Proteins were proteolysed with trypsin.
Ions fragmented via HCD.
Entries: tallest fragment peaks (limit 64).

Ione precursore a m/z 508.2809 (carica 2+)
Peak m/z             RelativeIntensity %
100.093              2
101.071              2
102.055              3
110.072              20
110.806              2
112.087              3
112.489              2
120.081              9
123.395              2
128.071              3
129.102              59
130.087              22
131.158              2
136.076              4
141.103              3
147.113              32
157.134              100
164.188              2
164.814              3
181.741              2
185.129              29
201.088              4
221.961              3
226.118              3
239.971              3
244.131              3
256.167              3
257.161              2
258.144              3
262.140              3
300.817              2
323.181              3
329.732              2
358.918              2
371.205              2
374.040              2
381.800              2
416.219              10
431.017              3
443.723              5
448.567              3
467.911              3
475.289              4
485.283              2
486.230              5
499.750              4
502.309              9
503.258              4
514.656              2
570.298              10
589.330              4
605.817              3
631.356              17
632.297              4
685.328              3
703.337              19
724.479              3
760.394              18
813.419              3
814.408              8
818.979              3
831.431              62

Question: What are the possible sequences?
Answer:
1. AIAEERAQK, almost certain, 99%

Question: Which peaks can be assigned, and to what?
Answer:
101.071,Q immonium
102.055,E immonium
112.087,R-NH3 immonium
129.102,y(1)-H2O+
130.087,y(1)-NH3+
147.113,y(1)+
157.134,a(2)+
185.129,b(2)+
201.088,int. AE
256.167,b(3)+
257.161,y(2)-H2O+
258.144,y(2)-NH3+
416.219,y(7)++
485.283,y(4)-NH3+
486.230,int. AEER
502.309,y(4)+
631.356,y(5)+
760.394,y(6)+
813.419,y(7)-H2O+
814.408,y(7)-NH3+
831.431,y(7)+

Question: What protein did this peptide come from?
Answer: Guanylate-binding protein 6 (Gbp6, A0A0G2JDV3), residues 483 to 491 (other genes whose proteins hold it: 3).

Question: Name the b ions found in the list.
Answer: b2 and b3.

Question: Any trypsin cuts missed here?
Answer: Total missed: 1 (after R6).